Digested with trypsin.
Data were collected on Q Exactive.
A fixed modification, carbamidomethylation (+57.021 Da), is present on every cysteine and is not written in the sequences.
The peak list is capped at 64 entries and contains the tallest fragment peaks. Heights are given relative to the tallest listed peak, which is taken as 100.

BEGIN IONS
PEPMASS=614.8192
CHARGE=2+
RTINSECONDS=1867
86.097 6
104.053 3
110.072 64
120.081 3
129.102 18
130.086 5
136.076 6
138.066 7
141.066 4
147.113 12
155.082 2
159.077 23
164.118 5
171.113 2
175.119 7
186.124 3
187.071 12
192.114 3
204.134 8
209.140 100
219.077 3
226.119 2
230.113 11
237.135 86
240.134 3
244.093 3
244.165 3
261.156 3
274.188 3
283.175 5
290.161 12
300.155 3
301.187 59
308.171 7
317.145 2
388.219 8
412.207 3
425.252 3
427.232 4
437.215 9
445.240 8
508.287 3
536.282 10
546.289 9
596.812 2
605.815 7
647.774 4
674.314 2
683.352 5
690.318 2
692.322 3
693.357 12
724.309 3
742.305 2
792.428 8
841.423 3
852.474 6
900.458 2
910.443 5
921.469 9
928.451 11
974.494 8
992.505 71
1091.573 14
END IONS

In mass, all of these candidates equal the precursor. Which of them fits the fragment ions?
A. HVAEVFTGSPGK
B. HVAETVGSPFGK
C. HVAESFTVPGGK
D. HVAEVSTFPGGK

A.

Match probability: 99%
Fragment matches: H immonium 110.072, F immonium 120.081, y1-H2O 129.102, y1-NH3 130.086, internal TG-H2O 141.066, y1 147.113, internal PG 155.082, internal TG 159.077, internal VA 171.113, y2-H2O 186.124, y2 204.134, a2 209.140, b2 237.135, y3-H2O 283.175, b3-H2O 290.161, internal VAE 300.155, y3 301.187, b3 308.171, y4 388.219, b8-H2O^2 412.207, y5-H2O 427.232, b4 437.215, y5 445.240, a5 508.287, b5 536.282, y6 546.289, parent-H2O^2 605.815, b6 683.352, y7 693.357, y8 792.428, b8 841.423, a9 900.458, b9-H2O 910.443, y9 921.469, b9 928.451, y10-H2O 974.494, y10 992.505, y11 1091.573